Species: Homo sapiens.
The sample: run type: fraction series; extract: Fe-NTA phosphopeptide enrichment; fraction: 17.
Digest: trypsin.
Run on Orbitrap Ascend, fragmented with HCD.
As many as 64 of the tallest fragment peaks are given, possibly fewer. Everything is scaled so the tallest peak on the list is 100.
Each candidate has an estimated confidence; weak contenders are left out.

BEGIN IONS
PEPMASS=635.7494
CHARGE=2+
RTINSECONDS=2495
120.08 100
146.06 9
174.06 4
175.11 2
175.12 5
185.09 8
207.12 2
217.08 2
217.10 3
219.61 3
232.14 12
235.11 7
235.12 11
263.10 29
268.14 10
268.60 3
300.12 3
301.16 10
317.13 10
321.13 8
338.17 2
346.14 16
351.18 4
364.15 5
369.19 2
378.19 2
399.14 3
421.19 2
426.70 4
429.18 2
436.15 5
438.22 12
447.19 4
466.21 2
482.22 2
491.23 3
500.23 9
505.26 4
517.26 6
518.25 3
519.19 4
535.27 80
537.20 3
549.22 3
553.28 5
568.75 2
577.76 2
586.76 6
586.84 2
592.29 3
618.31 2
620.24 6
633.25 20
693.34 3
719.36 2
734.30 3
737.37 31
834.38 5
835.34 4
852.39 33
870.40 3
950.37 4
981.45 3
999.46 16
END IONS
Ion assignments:
- y1, 175.12
- y2, 232.14
- y3, 399.14
- y5, 633.25
- y5 2+, 317.13
- y6, 734.30
- y7, 835.34
- y8, 950.37
- y9 2+, 549.22
- b1, 174.06
- b2, 321.13
- b3, 436.15
- b4, 537.20
- y3-H3PO4, 301.16
- y4-H3PO4, 438.22
- y5-H3PO4, 535.27
- y5-H3PO4 2+, 268.14
- y7-H3PO4, 737.37
- y7-H3PO4 2+, 369.19
- y8-H3PO4, 852.39
- y8-H3PO4 2+, 426.70
- y9-H3PO4, 999.46
- y9-H3PO4 2+, 500.23
- b4-H2O, 519.19
- b5-H2O, 620.24
- a1, 146.06
- precursor-H3PO4 2+, 586.76
- int(PH-CO), 207.12
- int(DT), 217.08
- int(FD-CO), 235.11
- int(PH), 235.12
- int(FD), 263.10
- int(FDT-H2O), 346.14
- int(FDT), 364.15
- immonium F, 120.08
Peptide candidates:
1. [+42.0106]-MFDTTPHS[+79.9663]GR (confidence 0.99)
Elemental formula: C50H76N15O20PS
Calculated mass: 1269.4849 Da
Cleavages seen: 8 of 9
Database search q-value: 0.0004
Order not shown by the fragments: P6-H7